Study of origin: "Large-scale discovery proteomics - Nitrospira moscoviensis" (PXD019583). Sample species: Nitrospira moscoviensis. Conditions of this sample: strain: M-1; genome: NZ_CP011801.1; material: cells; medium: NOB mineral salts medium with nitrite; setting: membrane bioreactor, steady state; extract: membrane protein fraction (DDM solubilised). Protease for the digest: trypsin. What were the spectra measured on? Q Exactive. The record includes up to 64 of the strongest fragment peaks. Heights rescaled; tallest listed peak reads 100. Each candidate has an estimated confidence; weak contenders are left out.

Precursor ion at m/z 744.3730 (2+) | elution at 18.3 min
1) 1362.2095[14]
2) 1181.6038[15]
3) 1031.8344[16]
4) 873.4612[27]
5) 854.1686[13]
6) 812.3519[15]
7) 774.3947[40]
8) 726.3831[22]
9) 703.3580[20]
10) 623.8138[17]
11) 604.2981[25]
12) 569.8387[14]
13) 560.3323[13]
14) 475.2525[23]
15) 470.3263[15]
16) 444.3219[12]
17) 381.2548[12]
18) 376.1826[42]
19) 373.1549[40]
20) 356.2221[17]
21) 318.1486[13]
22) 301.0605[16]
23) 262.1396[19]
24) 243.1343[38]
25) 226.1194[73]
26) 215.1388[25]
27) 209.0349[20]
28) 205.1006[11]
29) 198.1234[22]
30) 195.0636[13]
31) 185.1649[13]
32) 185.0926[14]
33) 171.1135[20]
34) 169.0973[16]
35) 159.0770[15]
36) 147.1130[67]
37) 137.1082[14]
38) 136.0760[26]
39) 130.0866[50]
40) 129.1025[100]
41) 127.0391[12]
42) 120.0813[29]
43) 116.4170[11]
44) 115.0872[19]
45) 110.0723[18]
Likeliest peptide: IEPQM(ox)VAVEVNDK
Confidence: 99%
Precursor mass error: -1.5 ppm
Share of listed intensity explained: 49%
Bond coverage: 9 of 12
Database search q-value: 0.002
Protein match: Putative Thiamine biosynthesis protein ThiS (NITMOv2_2396, A0A0K2GCX3)
Protein positions: 26-38
Protein's organism: Nitrospira moscoviensis
Precursor neutral mass: 1486.731 Da
Order taken from the database: I1-E2, P3-M5
Ions assigned: 129.1025 = y1-H2O, 130.0866 = y1-NH3, 147.1130 = y1, 215.1388 = a2, 243.1343 = b2, 262.1396 = y2, 318.1486 = internal M(ox)VA, 373.1549 = internal PQM(ox), 376.1826 = y3, 475.2525 = y4, 604.2981 = y5, 703.3580 = y6, 774.3947 = y7, 873.4612 = y8